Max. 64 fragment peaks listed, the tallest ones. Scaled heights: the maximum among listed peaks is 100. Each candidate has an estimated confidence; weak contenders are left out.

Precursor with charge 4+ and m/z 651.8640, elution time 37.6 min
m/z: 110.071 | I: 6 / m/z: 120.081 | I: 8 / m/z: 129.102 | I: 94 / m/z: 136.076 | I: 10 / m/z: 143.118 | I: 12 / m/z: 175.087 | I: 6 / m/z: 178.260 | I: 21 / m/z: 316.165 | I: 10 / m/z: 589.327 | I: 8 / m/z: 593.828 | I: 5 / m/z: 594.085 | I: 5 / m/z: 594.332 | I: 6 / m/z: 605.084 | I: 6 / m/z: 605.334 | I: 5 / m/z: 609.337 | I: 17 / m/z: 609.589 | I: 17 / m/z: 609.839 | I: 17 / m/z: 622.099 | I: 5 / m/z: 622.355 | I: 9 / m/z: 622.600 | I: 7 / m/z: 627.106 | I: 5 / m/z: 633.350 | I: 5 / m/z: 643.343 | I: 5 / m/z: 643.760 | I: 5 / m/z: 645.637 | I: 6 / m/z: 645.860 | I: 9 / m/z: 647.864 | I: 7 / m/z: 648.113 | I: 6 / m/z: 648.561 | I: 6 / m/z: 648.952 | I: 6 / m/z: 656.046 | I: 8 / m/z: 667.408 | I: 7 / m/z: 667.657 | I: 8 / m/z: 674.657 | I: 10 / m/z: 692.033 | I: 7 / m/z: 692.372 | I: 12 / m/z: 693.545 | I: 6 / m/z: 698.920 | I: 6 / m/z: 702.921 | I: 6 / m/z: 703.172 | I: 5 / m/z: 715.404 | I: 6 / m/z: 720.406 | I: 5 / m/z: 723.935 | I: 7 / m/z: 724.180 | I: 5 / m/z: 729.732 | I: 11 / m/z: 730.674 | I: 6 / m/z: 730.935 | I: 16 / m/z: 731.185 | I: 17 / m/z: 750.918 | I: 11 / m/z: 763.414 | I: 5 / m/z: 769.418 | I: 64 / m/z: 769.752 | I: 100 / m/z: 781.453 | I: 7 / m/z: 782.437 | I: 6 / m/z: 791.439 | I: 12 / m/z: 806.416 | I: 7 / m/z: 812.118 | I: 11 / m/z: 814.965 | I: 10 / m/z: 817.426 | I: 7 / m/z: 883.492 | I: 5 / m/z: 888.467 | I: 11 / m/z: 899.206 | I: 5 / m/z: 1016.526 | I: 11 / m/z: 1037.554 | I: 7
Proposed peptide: GIKPEDKAHKAATKIQASFRGHIT (confidence 90%)
Mods: none; Chemical formula: C115H190N36O33; Intensity explained: 44%; Bonds covered: 10 of 23; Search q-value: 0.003; Taxon: Homo sapiens; Stretches of unproven order: G1-I2, P4-A8, A12-I15, S18-H22, I23-T24
Fragment matches:
- 817.426: y7
- 888.467: y8 +A
- 1016.526: y9 +Q
- 715.404: y13^2
- 750.918: y14^2 +A
- 814.965: y15^2 +K
- 883.492: y16^2 +H
- 589.327: y16^3
- 769.418: y21^3
- 812.118: y22^3 +K
- 609.337: y22^4
- 791.439: b22^3
- 143.118: a2
- 110.071: imm(H)
- 120.081: imm(F)
- 609.589: y22^4 M+1
- 609.839: y22^4 M+2
- 769.752: y21^3 M+1

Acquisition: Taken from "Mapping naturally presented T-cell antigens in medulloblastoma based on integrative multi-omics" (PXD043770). The sample under study is from Homo sapiens. Peptides analyzed as is, no protease digest. These are HCD spectra acquired on Orbitrap Fusion Lumos.